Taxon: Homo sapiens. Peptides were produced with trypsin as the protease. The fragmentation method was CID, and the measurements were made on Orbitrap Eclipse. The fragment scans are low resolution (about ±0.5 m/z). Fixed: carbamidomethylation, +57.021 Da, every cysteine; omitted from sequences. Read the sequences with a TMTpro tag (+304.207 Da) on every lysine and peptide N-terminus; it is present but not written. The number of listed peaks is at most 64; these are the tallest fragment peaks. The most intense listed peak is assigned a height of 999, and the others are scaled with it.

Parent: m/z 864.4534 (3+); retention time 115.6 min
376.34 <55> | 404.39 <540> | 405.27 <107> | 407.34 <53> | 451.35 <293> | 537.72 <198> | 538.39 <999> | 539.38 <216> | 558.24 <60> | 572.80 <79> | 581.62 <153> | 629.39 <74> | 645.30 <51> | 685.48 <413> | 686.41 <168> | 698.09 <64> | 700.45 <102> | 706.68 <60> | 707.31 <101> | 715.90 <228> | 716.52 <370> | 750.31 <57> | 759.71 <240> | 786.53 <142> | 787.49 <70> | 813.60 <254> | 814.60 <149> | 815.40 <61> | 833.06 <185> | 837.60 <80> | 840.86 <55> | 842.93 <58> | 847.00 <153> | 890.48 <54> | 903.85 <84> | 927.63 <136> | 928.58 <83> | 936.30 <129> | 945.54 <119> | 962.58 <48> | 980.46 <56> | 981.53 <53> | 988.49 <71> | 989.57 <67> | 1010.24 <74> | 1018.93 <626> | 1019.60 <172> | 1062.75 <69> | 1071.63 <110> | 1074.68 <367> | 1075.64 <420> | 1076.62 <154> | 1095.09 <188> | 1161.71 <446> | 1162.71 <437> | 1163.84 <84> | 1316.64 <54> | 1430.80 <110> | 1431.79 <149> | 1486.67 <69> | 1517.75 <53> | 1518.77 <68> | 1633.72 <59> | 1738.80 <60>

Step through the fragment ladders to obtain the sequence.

In neutral form, the 3+ precursor at m/z 864.4534 has a mass of 2590.338 Da.

y ions: C-terminus first, starting mass water plus a proton (19.018):
y1 451.35: +432.33 = K(+304.21)
y2 538.39: +87.04 = S
y3 685.48: +147.09 = F
y4 786.53: +101.05 = T
y6 988.49: +201.96 = tentatively A + M, or D + S, or T + T, order unknown
y7 1075.64: +87.15 = S
y? 1430.80: +355.16 = a gap, left open
y? 1517.75: +86.95 = S
What remains between the final y ion and the whole peptide (MH+)? 1073.60 = a gap, left open

For the b series, read from the N-terminus and start from a proton (1.007):
b1 404.39: +403.38 = V with the terminal +304.21
b3 629.39: +225.00 = tentatively P + Q, order unknown
b4 700.45: +71.06 = A
b5 813.60: +113.15 = L/I
b6 927.63: +114.03 = N
b7 1074.68: +147.05 = F
b8 1161.71: +87.03 = S

Combined: V(225.00 Da)ALNFS(355.16 Da)S(201.96 Da)TFSK. These steps give only the mass of each gap. Mass does not tell L from I, so L stands for either.

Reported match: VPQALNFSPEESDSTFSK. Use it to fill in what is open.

225.00: PQ, 225.111 by calculation
355.16: PEE, 355.138 by calculation
201.96: DS, 202.059 by calculation
Peptide mass: 2590.341 Da (calculated).

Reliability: very high
Annotation:
  376.34 a1
  404.39 b1
  405.27 b1 iso1
  407.34 b5 2+
  451.35 y1
  538.39 y2
  539.38 y2 iso1
  581.62 b8 2+
  629.39 b3
  685.48 y3
  686.41 y3 iso1
  700.45 b4
  715.90 y10 2+
  759.71 y11 2+
  786.53 y4
  787.49 y4 iso1
  813.60 b5
  814.60 b5 iso1
  833.06 y12 2+
  903.85 b14 2+
  927.63 b6
  928.58 b6 iso1
  988.49 y6
  1018.93 b16-H2O 2+
  1074.68 b7
  1075.64 y7
  1076.62 y7 iso1
  1161.71 b8
  1316.64 y9-NH3
  1430.80 y10
  1517.75 y11